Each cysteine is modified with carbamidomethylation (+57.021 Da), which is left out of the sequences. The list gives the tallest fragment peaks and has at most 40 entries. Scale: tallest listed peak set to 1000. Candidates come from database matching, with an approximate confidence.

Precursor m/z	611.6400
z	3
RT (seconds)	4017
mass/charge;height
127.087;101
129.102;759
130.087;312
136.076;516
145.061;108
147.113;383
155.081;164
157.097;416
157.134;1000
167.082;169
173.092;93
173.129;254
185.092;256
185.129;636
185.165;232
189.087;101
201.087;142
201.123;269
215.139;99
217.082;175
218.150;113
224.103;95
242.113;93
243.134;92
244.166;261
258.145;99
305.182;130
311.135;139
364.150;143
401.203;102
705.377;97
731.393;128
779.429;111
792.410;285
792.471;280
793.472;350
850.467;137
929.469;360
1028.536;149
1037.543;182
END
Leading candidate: SGPSLAEYVHSDLATSAK, probability 99%
Formula: C79H125N21O29
Theoretical neutral mass: 1831.8952 Da
Precursor error: +1.6 ppm
Matched intensity: 43%
Bonds covered: 9 of 17
Observed mass: 1831.898 Da
Residues whose order the peaks leave open: S1-G2, S4-Y8, D12-T15
Fragment ions: 129.102 is y1-H2O | 130.087 is y1-NH3 | 136.076 is imm(Y) | 145.061 is b2 | 147.113 is y1 | 201.123 is y2-NH3 | 218.150 is y2 | 224.103 is b3-H2O | 242.113 is b3 | 305.182 is y3 | 311.135 is b4-H2O | 364.150 is internal AEY | 401.203 is internal SLAE | 705.377 is y7 | 792.410 is y8 | 929.469 is y9 | 1028.536 is y10

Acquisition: Protein cleavage by trypsin. Acquisition instrument: Q Exactive.